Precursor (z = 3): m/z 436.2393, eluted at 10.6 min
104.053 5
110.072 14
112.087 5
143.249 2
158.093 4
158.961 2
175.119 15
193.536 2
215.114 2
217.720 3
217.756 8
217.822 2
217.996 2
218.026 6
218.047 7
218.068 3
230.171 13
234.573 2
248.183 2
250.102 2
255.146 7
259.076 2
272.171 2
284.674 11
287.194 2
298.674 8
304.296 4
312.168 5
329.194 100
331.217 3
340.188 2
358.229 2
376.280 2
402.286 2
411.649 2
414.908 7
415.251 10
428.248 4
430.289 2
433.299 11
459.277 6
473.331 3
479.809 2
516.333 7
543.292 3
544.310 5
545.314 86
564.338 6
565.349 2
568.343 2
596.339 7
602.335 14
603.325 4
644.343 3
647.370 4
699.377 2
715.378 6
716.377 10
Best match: [TMT6plex]-QTHM[Oxidation]MGK[TMT6plex]
P(correct): 85%
Alternative assignments: none in contention
Calculated monoisotopic mass: 1305.6939 Da
Matched intensity: 18%
Cleavages seen: 6 of 6
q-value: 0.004
Source protein: Ribosomal oxygenase 2 (Riox2, Q8CFC1)
Measured neutral mass: 1305.696 Da
Order not shown by the fragments: none
Matched peaks:
104.053 5 immonium M
110.072 14 immonium H
112.087 5 none
143.249 2 none
158.093 4 none
158.961 2 none
175.119 15 none
193.536 2 none
215.114 2 none
217.720 3 none
217.756 8 none
217.822 2 none
217.996 2 none
218.026 6 none
218.047 7 none
218.068 3 none
230.171 13 cleaved tag
234.573 2 none
248.183 2 none
250.102 2 none
255.146 7 none
259.076 2 none
272.171 2 none
284.674 11 none
287.194 2 none
298.674 8 b3++
304.296 4 none
312.168 5 none
329.194 100 none
331.217 3 none
340.188 2 none
358.229 2 b1
376.280 2 y1
402.286 2 none
411.649 2 none
414.908 7 p-CH4SO+++
415.251 10 none
428.248 4 none
430.289 2 none
433.299 11 y2
459.277 6 b2
473.331 3 none
479.809 2 none
516.333 7 none
543.292 3 none
544.310 5 none
545.314 86 none
564.338 6 y3
565.349 2 none
568.343 2 a3
596.339 7 b3
602.335 14 none
603.325 4 none
644.343 3 none
647.370 4 none
699.377 2 none
715.378 6 none
716.377 10 none

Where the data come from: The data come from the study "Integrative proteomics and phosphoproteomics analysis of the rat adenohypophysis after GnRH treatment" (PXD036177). Source organism: Rattus norvegicus. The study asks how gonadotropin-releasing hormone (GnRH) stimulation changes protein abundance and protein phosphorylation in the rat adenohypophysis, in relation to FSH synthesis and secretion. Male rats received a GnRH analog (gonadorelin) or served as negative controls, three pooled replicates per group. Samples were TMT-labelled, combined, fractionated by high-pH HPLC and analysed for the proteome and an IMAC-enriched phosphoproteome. The sample: material: adenohypophysis; multiplexed conditions: negative control and GnRH (gonadorelin) treated. Proteolytic enzyme: trypsin. Which instrument and fragmentation? Q Exactive HF and HCD.